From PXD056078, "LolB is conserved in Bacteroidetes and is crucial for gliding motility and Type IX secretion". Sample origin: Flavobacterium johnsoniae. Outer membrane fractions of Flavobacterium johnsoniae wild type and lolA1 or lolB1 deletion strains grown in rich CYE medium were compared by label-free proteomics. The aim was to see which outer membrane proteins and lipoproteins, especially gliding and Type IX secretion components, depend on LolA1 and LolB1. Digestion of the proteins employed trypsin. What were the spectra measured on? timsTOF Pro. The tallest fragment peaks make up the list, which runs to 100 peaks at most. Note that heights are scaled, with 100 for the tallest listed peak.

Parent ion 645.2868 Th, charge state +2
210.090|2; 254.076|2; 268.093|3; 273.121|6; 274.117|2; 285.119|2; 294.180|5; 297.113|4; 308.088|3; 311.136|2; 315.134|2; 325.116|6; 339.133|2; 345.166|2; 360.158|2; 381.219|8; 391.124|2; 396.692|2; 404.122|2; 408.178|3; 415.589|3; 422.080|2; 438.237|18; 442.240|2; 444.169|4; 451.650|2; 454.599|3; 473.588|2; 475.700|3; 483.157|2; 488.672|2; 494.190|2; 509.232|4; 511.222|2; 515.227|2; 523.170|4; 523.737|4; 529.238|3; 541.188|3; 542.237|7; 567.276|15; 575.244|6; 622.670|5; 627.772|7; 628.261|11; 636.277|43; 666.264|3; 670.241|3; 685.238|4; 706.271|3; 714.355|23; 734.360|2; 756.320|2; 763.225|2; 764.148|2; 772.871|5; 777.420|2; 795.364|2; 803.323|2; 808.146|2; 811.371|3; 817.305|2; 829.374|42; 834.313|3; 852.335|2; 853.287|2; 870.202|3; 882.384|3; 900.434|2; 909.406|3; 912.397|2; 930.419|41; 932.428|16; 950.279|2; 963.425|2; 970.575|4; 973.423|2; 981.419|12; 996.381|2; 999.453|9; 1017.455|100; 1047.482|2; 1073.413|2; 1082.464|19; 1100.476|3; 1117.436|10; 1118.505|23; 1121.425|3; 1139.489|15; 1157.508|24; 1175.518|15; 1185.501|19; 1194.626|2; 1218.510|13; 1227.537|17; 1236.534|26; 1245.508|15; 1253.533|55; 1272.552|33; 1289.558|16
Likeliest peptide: NGTSTDFEGSFK
Conf.: 99%
Chemical formula: C55H80N14O22; Monoisotopic mass: 1288.5572 Da; Error: +1.5 ppm; Cleavages seen: 10 of 11; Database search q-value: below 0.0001; Order taken from the database: F11-K12
Peak annotations: 273.121 [b3] | 294.180 [y2] | 360.158 [b4] | 381.219 [y3] | 438.237 [y4] | 444.169 [b5-17] | 509.232 [y9^2+] | 567.276 [y5] | 636.277 [precursor-18^2+] | 706.271 [b7-17] | 714.355 [y6] | 811.371 [y7-18] | 829.374 [y7] | 834.313 [b8-18] | 852.335 [b8] | 912.397 [y8-18] | 930.419 [y8] | 996.381 [b10] | 999.453 [y9-18] | 1017.455 [y9] | 1100.476 [y10-18] | 1118.505 [y10] | 1157.508 [y11-18] | 1175.518 [y11]